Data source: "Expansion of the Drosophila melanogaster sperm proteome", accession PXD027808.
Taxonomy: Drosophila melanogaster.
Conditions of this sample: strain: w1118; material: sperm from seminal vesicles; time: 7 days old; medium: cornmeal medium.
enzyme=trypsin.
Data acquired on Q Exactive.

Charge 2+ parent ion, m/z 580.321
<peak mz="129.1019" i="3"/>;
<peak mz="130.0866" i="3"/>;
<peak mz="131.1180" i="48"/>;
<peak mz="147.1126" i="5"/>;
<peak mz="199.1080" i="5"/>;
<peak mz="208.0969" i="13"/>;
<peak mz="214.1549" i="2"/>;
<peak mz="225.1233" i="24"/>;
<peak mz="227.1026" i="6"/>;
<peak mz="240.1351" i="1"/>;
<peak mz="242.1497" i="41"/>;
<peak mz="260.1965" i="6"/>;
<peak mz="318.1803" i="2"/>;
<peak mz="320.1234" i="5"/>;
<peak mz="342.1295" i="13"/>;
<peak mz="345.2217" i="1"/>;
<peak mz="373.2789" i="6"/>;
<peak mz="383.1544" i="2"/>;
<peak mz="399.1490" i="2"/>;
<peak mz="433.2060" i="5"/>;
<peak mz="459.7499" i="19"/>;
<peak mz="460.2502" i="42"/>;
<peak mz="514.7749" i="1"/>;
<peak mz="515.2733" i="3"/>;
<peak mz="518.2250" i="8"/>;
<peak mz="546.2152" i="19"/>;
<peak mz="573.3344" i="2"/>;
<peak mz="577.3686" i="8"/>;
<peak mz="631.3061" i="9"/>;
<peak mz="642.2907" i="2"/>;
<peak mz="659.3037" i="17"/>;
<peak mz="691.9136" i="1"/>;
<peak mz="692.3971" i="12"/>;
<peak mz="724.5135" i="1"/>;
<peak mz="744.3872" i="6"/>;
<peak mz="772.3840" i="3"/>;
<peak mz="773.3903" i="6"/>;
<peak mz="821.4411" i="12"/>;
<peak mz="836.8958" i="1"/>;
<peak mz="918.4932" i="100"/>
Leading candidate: LQPEDGFILK 99%
Modified residues: none | Chemical formula: C54H86N12O16 | Monoisotopic mass: 1158.6285 Da | Share of listed intensity explained: 68% | Backbone bonds with an ion: 7 of 9 | Taxon: Drosophila melanogaster
Annotation:
y1-H2O: 129.1019
y1-NH3: 130.0866
y1: 147.1126
int. PE-CO: 199.1080
a2: 214.1549
b2-NH3: 225.1233
int. PE: 227.1026
b2: 242.1497
y2: 260.1965
int. GFI: 318.1803
int. DGF: 320.1234
int. PED: 342.1295
y3: 373.2789
int. PEDG: 399.1490
int. DGFI: 433.2060
y8²⁺: 459.7499
y9-H2O²⁺: 514.7749
int. PEDGF: 546.2152
y5: 577.3686
int. PEDGFI: 659.3037
y6: 692.3971
y7: 821.4411
y8: 918.4932